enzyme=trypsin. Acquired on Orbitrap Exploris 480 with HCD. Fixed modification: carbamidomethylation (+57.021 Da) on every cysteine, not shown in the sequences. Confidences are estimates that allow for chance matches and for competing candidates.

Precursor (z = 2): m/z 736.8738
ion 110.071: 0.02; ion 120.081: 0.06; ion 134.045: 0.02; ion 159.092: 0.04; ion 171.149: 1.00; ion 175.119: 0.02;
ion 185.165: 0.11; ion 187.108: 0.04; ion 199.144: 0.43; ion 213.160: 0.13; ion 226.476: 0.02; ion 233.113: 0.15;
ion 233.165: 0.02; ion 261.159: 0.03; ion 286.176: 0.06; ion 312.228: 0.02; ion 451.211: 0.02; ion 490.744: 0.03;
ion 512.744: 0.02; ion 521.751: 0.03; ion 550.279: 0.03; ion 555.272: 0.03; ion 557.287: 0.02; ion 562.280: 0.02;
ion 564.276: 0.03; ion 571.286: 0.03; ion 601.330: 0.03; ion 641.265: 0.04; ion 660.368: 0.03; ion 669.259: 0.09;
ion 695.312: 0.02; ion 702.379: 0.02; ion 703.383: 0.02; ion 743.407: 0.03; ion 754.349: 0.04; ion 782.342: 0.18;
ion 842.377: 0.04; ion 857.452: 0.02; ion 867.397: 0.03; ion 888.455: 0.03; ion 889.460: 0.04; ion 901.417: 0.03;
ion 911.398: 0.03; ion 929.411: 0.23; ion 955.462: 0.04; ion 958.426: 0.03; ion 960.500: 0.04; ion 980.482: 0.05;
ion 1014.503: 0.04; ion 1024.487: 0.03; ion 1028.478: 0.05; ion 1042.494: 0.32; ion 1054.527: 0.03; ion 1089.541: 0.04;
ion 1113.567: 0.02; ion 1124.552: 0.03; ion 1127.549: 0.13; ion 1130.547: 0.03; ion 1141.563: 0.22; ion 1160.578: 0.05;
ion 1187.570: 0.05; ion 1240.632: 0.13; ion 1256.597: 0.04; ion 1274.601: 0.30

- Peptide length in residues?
  A total of 14 residues.

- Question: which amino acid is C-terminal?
  D, aspartate.

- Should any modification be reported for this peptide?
  The answer is no.

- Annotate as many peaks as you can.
  134.045 is y1 | 233.113 is y2 | 743.407 is y6 | 857.452 is y7 | 1130.547 is y10 | 1187.570 is y11 | 1274.601 is y12 | 199.144 is b2 | 286.176 is b3 | 867.397 is b9 | 980.482 is b10 | 490.744 is b10^2 | 1127.549 is b11 | 564.276 is b11^2 | 1240.632 is b12 | 1256.597 is y12-H2O | 555.272 is b11-H2O^2 | 171.149 is a2 | 185.165 is internal-LV-CO | 187.108 is internal-VS | 213.160 is internal-LV | 233.165 is internal-LF-CO | 261.159 is internal-LF | 110.071 is immonium H | 120.081 is immonium F

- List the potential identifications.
    VVSGGTDNHLFLVD (prob. 99%)